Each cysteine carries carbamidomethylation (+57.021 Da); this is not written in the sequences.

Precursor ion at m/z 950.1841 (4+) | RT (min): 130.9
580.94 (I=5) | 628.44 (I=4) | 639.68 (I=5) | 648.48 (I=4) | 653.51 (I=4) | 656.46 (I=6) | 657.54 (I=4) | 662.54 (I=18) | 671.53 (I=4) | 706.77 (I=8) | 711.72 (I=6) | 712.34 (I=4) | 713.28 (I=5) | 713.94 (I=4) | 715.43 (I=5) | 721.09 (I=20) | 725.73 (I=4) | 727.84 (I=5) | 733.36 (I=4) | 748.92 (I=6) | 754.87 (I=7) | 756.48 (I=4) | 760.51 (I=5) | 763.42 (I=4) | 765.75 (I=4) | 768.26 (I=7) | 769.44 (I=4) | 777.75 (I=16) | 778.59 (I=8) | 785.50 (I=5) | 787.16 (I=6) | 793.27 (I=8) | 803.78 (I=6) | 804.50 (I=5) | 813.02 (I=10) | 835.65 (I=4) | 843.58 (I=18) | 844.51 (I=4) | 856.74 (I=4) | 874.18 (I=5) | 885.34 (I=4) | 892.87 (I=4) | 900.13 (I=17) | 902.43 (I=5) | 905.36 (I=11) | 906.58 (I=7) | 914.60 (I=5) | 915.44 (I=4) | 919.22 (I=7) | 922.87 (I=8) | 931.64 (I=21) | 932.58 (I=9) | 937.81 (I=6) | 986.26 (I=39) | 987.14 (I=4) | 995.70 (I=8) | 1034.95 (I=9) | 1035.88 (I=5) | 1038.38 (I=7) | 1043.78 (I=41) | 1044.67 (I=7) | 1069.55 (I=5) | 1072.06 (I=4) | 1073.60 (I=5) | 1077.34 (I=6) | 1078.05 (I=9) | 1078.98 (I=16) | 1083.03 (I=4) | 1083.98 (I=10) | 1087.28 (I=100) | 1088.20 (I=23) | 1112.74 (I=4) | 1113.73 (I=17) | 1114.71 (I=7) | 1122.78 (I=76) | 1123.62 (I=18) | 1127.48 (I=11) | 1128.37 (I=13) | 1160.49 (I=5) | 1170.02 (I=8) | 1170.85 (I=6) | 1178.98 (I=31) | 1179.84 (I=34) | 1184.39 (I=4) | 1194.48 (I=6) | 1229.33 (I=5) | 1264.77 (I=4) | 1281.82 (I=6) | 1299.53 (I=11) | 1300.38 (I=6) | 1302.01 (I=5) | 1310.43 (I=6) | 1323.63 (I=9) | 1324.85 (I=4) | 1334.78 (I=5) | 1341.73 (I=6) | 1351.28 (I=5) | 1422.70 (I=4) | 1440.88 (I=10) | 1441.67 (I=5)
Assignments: 902.43 -> y9; 843.58 -> y16++; 900.13 -> y17++; 986.26 -> y19++; 1043.78 -> y20++; 1087.28 -> y21++; 1178.98 -> y23++; 777.75 -> b13++ or y15++; 1113.73 -> b20-H2O++ or y22-H2O++; 1122.78 -> y22++ or b20++
Top candidate: EGYN[Deamidated]VVDHYTYVLASDGDLMEGISHEAASFAGHNK (30%); EGYNVVDHYTYVLASDGDLMEGISHEAASFAGHNK via the M+1 peak (20%); EGYNVVDHYTYVLASDGDLMEGISHEAASFAGHN[Deamidated]K (10%)

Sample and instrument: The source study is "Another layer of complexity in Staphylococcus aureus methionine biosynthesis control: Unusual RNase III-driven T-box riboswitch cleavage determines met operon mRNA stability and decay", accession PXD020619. Material from Staphylococcus aureus subsp. aureus str. Newman was analysed. The sample: strain: Newman; material: cells; medium: chemically defined medium without methionine; treatment: methionine addition after methionine deprivation; dose: 10 mM methionine; time: 60 min after methionine addition; method: Orbitrap Elite, label-free. The proteins were cleaved with trypsin. The spectra were recorded with CID fragmentation. Fragments were measured at unit resolution, so match them within 0.5 m/z.